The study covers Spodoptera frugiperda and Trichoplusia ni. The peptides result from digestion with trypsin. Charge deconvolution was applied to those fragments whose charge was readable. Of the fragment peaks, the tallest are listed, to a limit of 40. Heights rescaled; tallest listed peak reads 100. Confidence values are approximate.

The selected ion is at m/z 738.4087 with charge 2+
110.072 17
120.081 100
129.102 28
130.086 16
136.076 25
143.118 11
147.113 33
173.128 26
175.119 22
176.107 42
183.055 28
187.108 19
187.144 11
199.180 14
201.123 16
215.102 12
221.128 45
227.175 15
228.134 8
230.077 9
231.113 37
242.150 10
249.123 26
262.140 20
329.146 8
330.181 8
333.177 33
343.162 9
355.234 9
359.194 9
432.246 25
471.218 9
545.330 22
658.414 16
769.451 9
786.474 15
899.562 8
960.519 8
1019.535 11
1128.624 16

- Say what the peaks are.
  147.113: y1
262.140: y2
333.177: y3
432.246: y4
545.330: y5
658.414: y6
786.474: y7
899.562: y8
1128.624: y10
249.123: b2
129.102: y1-H2O
130.086: y1-NH3
769.451: y7-NH3
231.113: b2-H2O
330.181: b3-H2O
221.128: a2
173.128: int(TV-CO)
187.108: int(VD-CO)
199.180: int(IL-CO)
201.123: int(TV)
215.102: int(VD)
227.175: int(IL)
228.134: int(NL)
230.077: int(DN)
242.150: int(LQ)
329.146: int(VDN)
343.162: int(DNL)
355.234: int(LQI)
471.218: int(DNLQ)
120.081: Imm-F

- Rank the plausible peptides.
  {"FTVDNLQILVADK": "99%"}